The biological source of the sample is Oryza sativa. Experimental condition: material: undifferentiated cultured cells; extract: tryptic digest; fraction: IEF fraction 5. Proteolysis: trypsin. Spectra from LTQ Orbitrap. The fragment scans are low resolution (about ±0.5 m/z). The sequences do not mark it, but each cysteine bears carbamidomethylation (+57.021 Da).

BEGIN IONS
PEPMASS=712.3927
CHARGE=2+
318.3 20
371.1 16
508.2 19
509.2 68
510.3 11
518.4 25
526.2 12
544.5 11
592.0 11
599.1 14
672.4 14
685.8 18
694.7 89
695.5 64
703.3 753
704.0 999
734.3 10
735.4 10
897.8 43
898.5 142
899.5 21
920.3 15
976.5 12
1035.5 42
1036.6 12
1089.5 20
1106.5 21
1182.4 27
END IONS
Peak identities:
318.3	y_3
898.5	y_8
1035.5	y_9
518.4	y_9++
1106.5	b_9
508.2	b_4-H2O
509.2	b_4-NH3
976.5	b_8-NH3
1089.5	b_9-NH3
703.3	precursor-H2O++
510.3	b_4-NH3 13C
899.5	y_8 13C
1036.6	y_9 13C
Assignment: QLFHPEQLINGK
Probability correct: 99%
Modifications: none
Molecular formula: C65H102N18O18
Monoisotopic mass: 1422.7619 Da
Precursor mass error: +6.2 ppm
Matched intensity: 46%
Cleavages seen: 3 of 11
Measured neutral mass: 1422.771 Da
Order not fixed by the main ion series: Q1-F3, P5-I9, N10-K12